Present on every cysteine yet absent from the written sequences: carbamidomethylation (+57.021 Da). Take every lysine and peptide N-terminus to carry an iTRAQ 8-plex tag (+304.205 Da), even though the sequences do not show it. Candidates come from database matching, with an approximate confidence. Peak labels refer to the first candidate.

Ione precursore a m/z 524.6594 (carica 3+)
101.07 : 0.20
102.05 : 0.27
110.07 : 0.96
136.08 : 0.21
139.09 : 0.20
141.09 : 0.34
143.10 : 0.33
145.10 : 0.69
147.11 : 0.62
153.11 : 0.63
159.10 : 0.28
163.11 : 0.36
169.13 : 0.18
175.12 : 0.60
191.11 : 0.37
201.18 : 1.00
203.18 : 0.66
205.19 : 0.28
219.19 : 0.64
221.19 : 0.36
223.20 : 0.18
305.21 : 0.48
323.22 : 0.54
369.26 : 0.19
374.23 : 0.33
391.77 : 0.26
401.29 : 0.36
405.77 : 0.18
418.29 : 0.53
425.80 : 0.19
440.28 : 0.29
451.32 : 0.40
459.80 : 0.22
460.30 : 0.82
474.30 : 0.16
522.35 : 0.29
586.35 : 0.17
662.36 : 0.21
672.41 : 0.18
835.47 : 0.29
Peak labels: 175.12 [y1+ +R], 401.29 [y3+ +LI], 672.41 [y6+ +GVD], 835.47 [y7+ +Y], 369.26 [b1++ +K], 586.35 [b5++], 136.08 [immonium Y]
Putative IDs:
  KYGVDLIR 0.90
Chemical formula: C58[13C]14H122N18[15N]2O18
Calculated mass: 1570.9656 Da
Mass error: -5.9 ppm
Explained intensity: 13%
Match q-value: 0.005
Observed mass: 1570.956 Da

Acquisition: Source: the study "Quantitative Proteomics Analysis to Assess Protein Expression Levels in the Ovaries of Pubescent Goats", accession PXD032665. The sample was obtained from Capra hircus. Conditions of this sample: strain: Anhui white goat; material: ovary; itraq mix: prepubertal and pubertal ovaries. The proteins had been digested by trypsin. Mass spectrometer: Q Exactive HF.